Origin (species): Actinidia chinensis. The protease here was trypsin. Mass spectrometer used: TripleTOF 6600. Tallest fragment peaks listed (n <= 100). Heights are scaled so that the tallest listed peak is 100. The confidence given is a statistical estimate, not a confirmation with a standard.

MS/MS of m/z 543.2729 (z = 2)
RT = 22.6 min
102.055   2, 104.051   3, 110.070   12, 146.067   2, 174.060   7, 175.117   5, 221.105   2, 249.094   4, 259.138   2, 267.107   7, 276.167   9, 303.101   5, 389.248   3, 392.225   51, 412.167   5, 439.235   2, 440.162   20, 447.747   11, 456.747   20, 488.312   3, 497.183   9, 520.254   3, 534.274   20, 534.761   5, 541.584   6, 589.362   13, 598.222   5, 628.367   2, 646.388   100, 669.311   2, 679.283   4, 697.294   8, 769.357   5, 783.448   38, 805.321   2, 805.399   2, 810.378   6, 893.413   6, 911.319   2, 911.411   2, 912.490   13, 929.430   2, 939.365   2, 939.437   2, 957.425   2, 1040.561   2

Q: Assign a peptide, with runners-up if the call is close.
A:
1) [Acetyl]-MEHGTVITR (confidence 99%)

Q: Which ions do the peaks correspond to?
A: {"y6": 646.39, "y7++": 392.23, "y7": 783.45, "b3": 440.16, "precursor-H2O++": 534.27, "y8++": 456.75, "y8": 912.49, "y5": 589.36, "immonium H": 110.07, "y8-H2O++": 447.75, "y2": 276.17, "b4": 497.18, "b6": 697.29, "b1": 174.06, "internal-EH": 267.11, "b7": 810.38, "b8-H2O": 893.41, "b5": 598.22, "y1": 175.12, "a3": 412.17, "precursor-NH3++": 534.76, "b2": 303.10, "b4++": 249.09, "b6-H2O": 679.28, "immonium M": 104.05, "y3": 389.25, "y4": 488.31, "immonium E": 102.06, "y2-NH3": 259.14, "y6-H2O": 628.37}

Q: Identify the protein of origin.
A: Sucrose transport protein (CEY00_Acc05158, A0A2R6RP87), residues 1 to 9.

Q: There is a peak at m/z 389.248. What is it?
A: The peak at m/z 389.248 comes from y3, that is, the last 3 residues (ITR), charge 1+.

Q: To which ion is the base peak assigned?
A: The ion y6 gives the peak at m/z 646.388; it corresponds to the last 6 residues (GTVITR), charge 1+.

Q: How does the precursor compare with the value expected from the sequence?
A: Calculated m/z 543.2740 implies an error of -2.1 ppm.